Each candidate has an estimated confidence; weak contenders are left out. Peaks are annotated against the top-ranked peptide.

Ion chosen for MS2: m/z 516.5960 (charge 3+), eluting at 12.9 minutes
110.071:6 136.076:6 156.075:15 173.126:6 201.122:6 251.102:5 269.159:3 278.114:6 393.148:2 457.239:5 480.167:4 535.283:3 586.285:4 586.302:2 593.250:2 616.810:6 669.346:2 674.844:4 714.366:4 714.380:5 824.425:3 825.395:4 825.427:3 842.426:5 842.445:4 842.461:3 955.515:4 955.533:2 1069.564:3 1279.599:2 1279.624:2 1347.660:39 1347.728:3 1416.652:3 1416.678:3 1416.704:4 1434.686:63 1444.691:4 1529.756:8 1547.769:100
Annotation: 156.075 is y1 +H; 269.159 is y2 +L; 457.239 is y4 +ST; 586.285 is y5 +E; 714.380 is y6 +K; 842.445 is y7 +Q; 955.515 is y8 +I; 1069.564 is y9 +N; 535.283 is y9^2+; 616.810 is y10^2+ +Y; 1347.660 is y11 +D; 1434.686 is y12 +S; 201.122 is b2 +LS; 593.250 is b5 +DYN; 1279.624 is b11; 824.425 is y7-H2O; 825.395 is y7-NH3; 1416.678 is y12-H2O; 173.126 is a2; 1547.769 is prec; 278.114 is int YN; 480.167 is int SDYN; 110.071 is H immonium; 136.076 is Y immonium; 825.427 is y7-H2O M+1
Peptide: LSDYNIQKESTLH (confident)
Mods: none | Formula: C67H106N18O24 | Calculated monoisotopic mass: 1546.7627 Da | Matched intensity: 85% | Cleavages seen: 11 of 12 | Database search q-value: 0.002 | Measured neutral mass: 1546.766 Da

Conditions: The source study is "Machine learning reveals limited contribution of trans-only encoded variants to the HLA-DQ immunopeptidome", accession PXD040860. The biological material was derived from Homo sapiens. HLA-DQ affinity purification with SPVL3 antibody from cell pellets, acid elution, offline C18 RP-HPLC fractionation at pH 2 (2-min fractions), with iRT peptides added; nanoLC C18 gradient, TripleTOF 5600, positive mode IDA with CID. Sample details: run type: fraction series; strain: IHW09023; material: HLA-homozygous B lymphoblastoid cells; medium: RPMI with 15% fetal bovine serum and sodium pyruvate; extract: HLA-DQ-bound peptides (SPVL3 antibody affinity eluate); fraction: RP-HPLC fraction 18. No digest: the peptides were measured without adding a protease. The mass spectrometer was TripleTOF 5600.